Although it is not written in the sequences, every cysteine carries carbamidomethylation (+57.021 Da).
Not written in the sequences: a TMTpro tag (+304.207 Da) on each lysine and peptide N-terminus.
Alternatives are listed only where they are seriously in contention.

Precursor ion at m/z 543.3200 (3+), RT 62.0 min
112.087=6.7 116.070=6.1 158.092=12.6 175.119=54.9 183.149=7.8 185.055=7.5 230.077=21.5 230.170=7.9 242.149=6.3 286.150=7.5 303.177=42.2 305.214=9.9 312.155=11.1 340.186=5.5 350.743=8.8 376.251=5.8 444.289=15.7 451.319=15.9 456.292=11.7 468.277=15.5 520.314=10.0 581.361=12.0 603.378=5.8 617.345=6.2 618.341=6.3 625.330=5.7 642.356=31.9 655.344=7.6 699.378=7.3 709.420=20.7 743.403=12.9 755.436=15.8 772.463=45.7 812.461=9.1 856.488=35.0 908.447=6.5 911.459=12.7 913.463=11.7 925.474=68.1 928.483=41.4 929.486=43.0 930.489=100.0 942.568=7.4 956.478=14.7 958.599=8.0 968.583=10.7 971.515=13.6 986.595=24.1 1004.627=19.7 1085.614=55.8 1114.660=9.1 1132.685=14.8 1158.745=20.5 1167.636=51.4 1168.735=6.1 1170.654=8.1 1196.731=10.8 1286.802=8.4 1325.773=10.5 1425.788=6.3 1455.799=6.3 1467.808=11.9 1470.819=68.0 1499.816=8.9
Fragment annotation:
- immonium R-NH3, 112.087
- y1-NH3, 158.092
- y1, 175.119
- y2-NH3, 286.150
- y2, 303.177
- intact tag, 305.214
- internal PVD, 312.155
- internal PLE, 340.186
- y5-NH3, 625.330
- y5, 642.356
- y6, 743.403
- b4-NH3, 755.436
- b4, 772.463
- y7, 856.488
- a6, 958.599
- b6-H2O, 968.583
- y8, 971.515
- b6, 986.595
- y10, 1167.636
- a8, 1168.735
- b8, 1196.731
- b9, 1325.773
Best match: RPVDITPLEQR (prob. 0.99)
Formula: C65[13C]7H123N19[15N]2O21; Mass error: +0.2 ppm; Explained intensity: 36%; Protein match: Coiled-coil domain-containing protein 90B, mitochondrial (Ccdc90b, Q8C3X2); Position in protein: 47-57; Precursor neutral mass: 1626.938 Da; Order not fixed by the main ion series: P2-V3, P7-L8

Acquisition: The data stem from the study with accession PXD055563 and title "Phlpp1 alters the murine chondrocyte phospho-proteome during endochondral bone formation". Derived from Mus musculus. The peptides come from proteins digested with trypsin. Run on Orbitrap Fusion Lumos.